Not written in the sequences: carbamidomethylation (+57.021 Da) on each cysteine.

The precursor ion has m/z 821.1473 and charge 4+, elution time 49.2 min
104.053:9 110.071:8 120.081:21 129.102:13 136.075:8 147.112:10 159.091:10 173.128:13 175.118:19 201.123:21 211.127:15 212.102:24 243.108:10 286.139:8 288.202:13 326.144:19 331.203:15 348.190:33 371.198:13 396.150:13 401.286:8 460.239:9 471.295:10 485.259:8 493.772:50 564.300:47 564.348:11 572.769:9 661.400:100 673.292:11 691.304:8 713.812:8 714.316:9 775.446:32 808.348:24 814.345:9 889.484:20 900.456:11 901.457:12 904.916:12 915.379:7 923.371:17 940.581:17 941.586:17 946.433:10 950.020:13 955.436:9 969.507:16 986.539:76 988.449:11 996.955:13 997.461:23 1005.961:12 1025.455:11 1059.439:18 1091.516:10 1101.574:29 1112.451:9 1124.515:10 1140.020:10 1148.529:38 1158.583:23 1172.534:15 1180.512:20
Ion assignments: 175.12 [y1]; 288.20 [y2]; 401.29 [y3]; 564.35 [y4]; 661.40 [y5]; 331.20 [y5(2+)]; 775.45 [y6]; 889.48 [y7]; 986.54 [y8]; 493.77 [y8(2+)]; 1101.57 [y9]; 1158.58 [y10]; 814.35 [b7]; 1059.44 [b10]; 1172.53 [b11]; 904.92 [b17(2+)]; 955.44 [b18(2+)]; 1005.96 [b19(2+)]; 1148.53 [b22(2+)]; 969.51 [y8-17]; 485.26 [y8-17(2+)]; 946.43 [b18-18(2+)]; 996.96 [b19-18(2+)]; 1140.02 [b22-17(2+)]; 212.10 [int(PN)]; 243.11 [int(NQ)]; 286.14 [int(LGD)]; 326.14 [int(PNN)]; 110.07 [imm(H)]; 120.08 [imm(F)]; 136.08 [imm(Y)]; 997.46 [b19-18(2+) 13C]
Suggested sequence: FNTHNEATSGIVGTHNQTTLGDPNNPYLLR
Certainty: 90%
Elemental formula: C141H217N43O48; Bonds covered: 16 of 29; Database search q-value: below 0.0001; Source protein: Nucleolysin TIAR-like isoform X1 (LOC116293763, A0A6P8HL16); Residues whose order the peaks leave open: F1-A7, T8-G10, V12-Q17

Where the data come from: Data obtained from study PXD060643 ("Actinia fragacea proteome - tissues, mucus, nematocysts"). In terms of species, the sample is from Actinia fragacea. Experimental condition: material: nematocysts; extract: SDT buffer protein extract, trypsin digest. Protease used: trypsin. The instrument used was Q Exactive HF.